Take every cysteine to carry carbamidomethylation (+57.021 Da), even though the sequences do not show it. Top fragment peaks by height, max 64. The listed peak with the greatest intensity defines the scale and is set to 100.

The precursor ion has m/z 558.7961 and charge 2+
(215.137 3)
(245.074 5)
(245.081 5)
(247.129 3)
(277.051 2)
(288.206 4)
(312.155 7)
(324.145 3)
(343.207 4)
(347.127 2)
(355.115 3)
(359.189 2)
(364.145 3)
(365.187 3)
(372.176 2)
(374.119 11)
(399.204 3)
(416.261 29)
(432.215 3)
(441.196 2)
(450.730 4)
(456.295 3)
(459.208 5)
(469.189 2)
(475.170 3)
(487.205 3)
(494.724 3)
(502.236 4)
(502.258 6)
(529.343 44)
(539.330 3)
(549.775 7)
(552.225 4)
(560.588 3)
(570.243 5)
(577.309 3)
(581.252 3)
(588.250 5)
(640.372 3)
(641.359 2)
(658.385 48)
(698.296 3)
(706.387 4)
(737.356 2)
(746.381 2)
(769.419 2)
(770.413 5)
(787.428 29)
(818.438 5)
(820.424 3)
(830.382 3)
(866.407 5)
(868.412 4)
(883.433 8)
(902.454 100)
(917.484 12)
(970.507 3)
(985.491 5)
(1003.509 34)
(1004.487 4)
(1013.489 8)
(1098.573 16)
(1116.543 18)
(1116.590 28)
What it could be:
#1 LTDEEIQLR, 0.99
Elemental formula: C47H81N13O18 | Taxon: Saccharomyces cerevisiae | Order not fixed by the main ion series: L8-R9
Ions assigned:
215.137	b2
245.074	int DE
288.206	y2
312.155	b3-H2O
372.176	int EEI
374.119	int DEE
416.261	y3
441.196	b4-H2O
459.208	b4
475.170	int TDEE
487.205	int DEEI
502.258	y8(2+)
529.343	y4
570.243	b5-H2O
588.250	b5
640.372	y5-H2O
641.359	y5-NH3
658.385	y5
769.419	y6-H2O
770.413	y6-NH3
787.428	y6
902.454	y7
985.491	y8-H2O
1003.509	y8
1116.590	parent

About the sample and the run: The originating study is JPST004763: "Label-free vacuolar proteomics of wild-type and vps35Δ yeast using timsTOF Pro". Organism: Saccharomyces cerevisiae. Experimental condition: strain: BY4741; material: isolated vacuoles; genotype: vps35 deletion; time: stationary phase. Proteins were proteolysed with trypsin. Source instrument: timsTOF Pro.